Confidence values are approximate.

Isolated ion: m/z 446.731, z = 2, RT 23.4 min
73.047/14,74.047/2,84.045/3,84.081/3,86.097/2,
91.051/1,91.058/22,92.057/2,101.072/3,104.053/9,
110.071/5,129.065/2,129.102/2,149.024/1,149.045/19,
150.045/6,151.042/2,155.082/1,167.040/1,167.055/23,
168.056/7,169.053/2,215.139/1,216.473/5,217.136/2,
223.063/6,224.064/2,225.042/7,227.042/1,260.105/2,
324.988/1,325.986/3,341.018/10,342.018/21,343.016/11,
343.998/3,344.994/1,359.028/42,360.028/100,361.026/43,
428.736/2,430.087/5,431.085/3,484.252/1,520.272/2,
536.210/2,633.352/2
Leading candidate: GAMLTNTGK (0.90)
Modifications: none | Cleavages seen: 3 of 8 | Protein: E3 ubiquitin-protein ligase RBBP6 (Rbbp6, P97868) | Precursor neutral mass: 891.447 Da | Order taken from the database: G1-A2, T5-K9
Ions assigned: immonium M at 104.053 | a2 at 101.072 | immonium K-NH3 at 84.081 | y5 at 520.272 | immonium L/I at 86.097 | y1-H2O at 129.102 | y6 at 633.352 | b3 at 260.105 | b2 at 129.065

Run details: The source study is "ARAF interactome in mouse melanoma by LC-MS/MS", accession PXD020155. The sample derives from Mus musculus. The sample: strain: NRAS-mutated mouse melanoma cells; material: cultured melanoma cells; medium: HAM F-12 with 10% fetal bovine serum; extract: anti-ARAF immunoprecipitation, on-bead tryptic digest. Enzyme: trypsin. The instrument was Q Exactive HF-X, and the fragmentation method was HCD.